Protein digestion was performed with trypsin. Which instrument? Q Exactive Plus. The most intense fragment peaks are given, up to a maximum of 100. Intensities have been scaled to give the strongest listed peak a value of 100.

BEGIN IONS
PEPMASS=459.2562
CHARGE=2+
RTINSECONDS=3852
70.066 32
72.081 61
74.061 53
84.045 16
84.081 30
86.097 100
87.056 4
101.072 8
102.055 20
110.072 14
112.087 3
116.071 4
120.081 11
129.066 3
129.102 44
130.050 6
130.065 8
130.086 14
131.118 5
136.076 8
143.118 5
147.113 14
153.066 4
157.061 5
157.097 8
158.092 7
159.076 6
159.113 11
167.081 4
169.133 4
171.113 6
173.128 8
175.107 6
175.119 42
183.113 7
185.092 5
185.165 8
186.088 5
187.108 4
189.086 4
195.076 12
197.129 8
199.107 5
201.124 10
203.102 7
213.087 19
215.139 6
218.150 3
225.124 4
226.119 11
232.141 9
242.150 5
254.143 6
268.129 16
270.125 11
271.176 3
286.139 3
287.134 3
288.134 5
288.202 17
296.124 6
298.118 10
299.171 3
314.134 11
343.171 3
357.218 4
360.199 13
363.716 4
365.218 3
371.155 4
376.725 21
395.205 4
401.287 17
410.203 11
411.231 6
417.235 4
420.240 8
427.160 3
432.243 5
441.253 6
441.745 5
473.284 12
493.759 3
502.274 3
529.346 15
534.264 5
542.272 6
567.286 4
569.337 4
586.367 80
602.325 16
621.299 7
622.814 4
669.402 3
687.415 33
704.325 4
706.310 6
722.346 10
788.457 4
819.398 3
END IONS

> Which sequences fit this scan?
[Acetyl]-STTGQIIR
Estimated confidence: secure, 99%

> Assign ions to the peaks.
m/z 175.119: y(1)
m/z 288.202: y(2)
m/z 401.287: y(3)
m/z 529.346: y(4)
m/z 586.367: y(5)
m/z 687.415: y(6)
m/z 788.457: y(7)
m/z 130.050: b(1)
m/z 158.092: y(1)-NH3
m/z 271.176: y(2)-NH3
m/z 569.337: y(5)-NH3
m/z 669.402: y(6)-H2O
m/z 213.087: b(2)-H2O
m/z 314.134: b(3)-H2O
m/z 371.155: b(4)-H2O
m/z 102.055: a(1)
m/z 203.102: a(2)
m/z 287.134: internal-TGQ
m/z 299.171: internal-GQI
m/z 74.061: immonium T
m/z 84.045: immonium Q-NH3
m/z 86.097: immonium L/I
m/z 101.072: immonium Q
m/z 112.087: immonium R-NH3

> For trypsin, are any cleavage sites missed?
There are none.